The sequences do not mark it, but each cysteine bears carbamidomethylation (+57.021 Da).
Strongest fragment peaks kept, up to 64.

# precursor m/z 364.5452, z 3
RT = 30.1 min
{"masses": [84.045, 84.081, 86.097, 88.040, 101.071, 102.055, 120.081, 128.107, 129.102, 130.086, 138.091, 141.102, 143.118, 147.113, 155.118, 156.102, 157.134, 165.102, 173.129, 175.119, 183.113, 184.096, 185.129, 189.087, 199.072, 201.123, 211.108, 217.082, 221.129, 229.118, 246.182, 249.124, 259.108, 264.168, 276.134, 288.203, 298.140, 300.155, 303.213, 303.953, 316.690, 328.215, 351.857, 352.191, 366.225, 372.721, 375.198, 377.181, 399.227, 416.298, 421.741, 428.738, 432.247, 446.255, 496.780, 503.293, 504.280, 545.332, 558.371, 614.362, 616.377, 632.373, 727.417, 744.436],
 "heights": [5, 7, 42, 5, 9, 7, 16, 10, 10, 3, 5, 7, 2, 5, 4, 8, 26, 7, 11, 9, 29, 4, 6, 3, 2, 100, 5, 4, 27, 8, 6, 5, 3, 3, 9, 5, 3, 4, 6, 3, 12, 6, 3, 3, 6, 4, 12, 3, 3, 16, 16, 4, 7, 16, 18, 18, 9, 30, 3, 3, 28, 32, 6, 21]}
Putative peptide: VTFQLKAER (99%)
Modified residues: none
Observed mass: 1090.614 Da
Residues the ladder does not order: A7-E8
Peak labels:
immonium E-18	84.05
immonium K-17	84.08
immonium L/I	86.10
immonium Q	101.07
immonium E	102.06
immonium F	120.08
a2	173.13
y1	175.12
b2-18	183.11
b2	201.12
internal TF-28	221.13
internal TF	249.12
internal FQ	276.13
y6^2	372.72
y3	375.20
internal TFQ	377.18
y7^2	446.26
y8^2	496.78
y4	503.29
y5	616.38
y6	744.44

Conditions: Organism(s): Mus musculus. The proteins had been digested by trypsin. These are HCD spectra acquired on Q Exactive HF.